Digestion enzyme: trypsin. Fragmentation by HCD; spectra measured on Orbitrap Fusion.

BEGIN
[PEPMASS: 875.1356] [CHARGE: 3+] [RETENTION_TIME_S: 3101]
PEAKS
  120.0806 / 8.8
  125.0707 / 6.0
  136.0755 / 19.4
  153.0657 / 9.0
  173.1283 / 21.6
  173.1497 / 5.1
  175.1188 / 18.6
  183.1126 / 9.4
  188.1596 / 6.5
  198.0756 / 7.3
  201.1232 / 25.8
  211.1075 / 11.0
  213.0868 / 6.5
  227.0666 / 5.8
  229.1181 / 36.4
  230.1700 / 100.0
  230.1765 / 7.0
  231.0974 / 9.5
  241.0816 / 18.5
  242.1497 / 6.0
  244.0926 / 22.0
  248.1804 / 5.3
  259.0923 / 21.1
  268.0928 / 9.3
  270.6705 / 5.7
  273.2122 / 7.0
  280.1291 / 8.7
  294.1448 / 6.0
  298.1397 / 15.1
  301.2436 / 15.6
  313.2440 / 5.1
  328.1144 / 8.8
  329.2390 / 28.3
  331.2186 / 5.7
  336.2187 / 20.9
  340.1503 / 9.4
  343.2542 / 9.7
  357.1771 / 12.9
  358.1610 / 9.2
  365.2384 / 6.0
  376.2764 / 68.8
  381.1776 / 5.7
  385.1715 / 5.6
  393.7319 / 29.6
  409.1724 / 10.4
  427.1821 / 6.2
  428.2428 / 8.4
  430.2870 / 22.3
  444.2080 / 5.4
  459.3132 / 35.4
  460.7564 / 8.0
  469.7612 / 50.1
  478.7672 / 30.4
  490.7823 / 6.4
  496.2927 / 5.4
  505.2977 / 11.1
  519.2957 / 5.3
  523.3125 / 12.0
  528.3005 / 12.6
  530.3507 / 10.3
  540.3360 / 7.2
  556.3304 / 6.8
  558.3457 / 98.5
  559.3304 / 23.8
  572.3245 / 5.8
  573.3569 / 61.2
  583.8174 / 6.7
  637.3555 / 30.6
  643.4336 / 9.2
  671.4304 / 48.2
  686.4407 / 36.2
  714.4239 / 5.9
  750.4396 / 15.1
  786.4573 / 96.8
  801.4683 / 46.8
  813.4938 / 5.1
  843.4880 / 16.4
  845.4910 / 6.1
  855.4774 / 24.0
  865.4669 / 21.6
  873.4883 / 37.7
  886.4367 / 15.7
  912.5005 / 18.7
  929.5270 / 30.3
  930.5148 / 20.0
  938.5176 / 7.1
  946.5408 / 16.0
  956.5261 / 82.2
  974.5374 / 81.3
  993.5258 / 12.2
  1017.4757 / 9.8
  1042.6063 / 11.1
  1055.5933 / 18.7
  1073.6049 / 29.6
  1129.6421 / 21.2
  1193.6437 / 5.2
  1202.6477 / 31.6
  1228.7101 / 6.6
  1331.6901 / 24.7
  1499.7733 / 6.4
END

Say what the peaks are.
y1 +K(tmt) at 376.2764; y2 +M(ox) at 523.3125; y3 +N at 637.3555; y4 +I at 750.4396; y5 +D at 865.4669; y6 +Q at 993.5258; y8 +SL at 1193.6437; b1 +(tmt)-V at 329.2390; b2 +T at 430.2870; b3 +Q at 558.3457; b4 +L at 671.4304; b5 +D at 786.4573; b6 +S at 873.4883; b7 +T at 974.5374; b8 +V at 1073.6049; b9 +E at 1202.6477; b10 +E at 1331.6901; y2-CH4SO at 459.3132; y2-H2O at 505.2977; y3-CH4SO at 573.3569; y4-CH4SO at 686.4407; y5-CH4SO at 801.4683; y6-CH4SO at 929.5270; y7-CH4SO at 1042.6063; y8-CH4SO at 1129.6421; y9-CH4SO at 1228.7101; b3-H2O at 540.3360; b6-H2O at 855.4774; b7-H2O at 956.5261; b8-H2O at 1055.5933; b12-H2O at 1499.7733; a1 at 301.2436; a3 at 530.3507; a4 at 643.4336; a6 at 845.4910; a7 at 946.5408; internal TV-CO at 173.1283; internal TV-H2O at 183.1126; internal TV at 201.1232; internal LD at 229.1181; internal EE-CO at 231.0974; internal EE-H2O at 241.0816; internal QL at 242.1497; internal QD at 244.0926; internal EE at 259.0923; internal VEE-H2O at 340.1503; internal QLD at 357.1771; internal VEE at 358.1610; internal QLDS at 444.2080; intact tag at 230.1700

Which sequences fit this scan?
(tmt)-VTQLDSTVEEVSLQDINM(ox)K(tmt) [firm, 99%]